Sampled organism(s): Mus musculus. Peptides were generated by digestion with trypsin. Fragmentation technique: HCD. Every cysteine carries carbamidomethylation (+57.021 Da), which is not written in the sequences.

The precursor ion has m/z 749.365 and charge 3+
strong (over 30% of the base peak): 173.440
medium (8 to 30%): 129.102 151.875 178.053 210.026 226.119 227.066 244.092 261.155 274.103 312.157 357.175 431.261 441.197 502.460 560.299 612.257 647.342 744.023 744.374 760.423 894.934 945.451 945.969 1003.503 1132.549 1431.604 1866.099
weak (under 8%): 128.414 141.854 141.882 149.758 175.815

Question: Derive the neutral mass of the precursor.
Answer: Mass (neutral) 2245.073 Da, computed as (m/z − 1.00728) × 3.

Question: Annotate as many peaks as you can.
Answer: 1003.503 -> y9 | 431.261 -> y4 | 647.342 -> y6 | 945.451 -> y17^2 | 129.102 -> y1-H2O | 760.423 -> y7 | 244.092 -> b2 | 261.155 -> y2 | 357.175 -> b3 | 1132.549 -> y10 | 441.197 -> b4-NH3 | 612.257 -> b6-H2O | 894.934 -> y16^2 | 560.299 -> y5 | 274.103 -> internal-TGD | 227.066 -> b2-NH3

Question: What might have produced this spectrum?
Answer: QDLTGDLENKENELSEGLNK
Confidence in the match: 0.99

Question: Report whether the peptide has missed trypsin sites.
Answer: Yes, 1: after K10.

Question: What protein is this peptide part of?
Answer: TBC1 domain family member 31 (Tbc1d31, Q6NXY1), residues 393 to 412.

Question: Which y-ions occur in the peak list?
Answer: y2, y4, y5, y6, y7, y9, y10, y16 and y17.